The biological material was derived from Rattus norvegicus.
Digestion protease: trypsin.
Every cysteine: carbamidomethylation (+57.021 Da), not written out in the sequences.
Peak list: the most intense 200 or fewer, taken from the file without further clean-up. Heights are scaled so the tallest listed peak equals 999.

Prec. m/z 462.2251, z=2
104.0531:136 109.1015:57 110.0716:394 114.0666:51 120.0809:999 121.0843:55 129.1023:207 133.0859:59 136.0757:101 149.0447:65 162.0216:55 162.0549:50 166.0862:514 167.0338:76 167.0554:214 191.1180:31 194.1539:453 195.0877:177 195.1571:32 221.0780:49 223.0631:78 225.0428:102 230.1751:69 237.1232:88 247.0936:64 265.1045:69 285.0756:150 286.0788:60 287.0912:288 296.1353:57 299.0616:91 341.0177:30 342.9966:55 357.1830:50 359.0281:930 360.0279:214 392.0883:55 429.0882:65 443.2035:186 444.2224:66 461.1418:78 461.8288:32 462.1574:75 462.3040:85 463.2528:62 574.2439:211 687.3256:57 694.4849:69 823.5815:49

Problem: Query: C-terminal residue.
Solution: Phenylalanine, symbol F.

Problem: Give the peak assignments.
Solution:
166.09,y1 +F
237.12,y2 +A
195.09,b2 +HG
296.14,b3 +T
443.20,b4 +F
574.24,b5 +M
687.33,b6 +L
104.05,immonium M
110.07,immonium H
120.08,immonium F
121.08,immonium F isotope

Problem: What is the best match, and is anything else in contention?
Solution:
1. HGTFMLAF, high

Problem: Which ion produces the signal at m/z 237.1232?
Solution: m/z 237.1232 corresponds to y2, i.e. the last 2 residues (AF), charge 1+.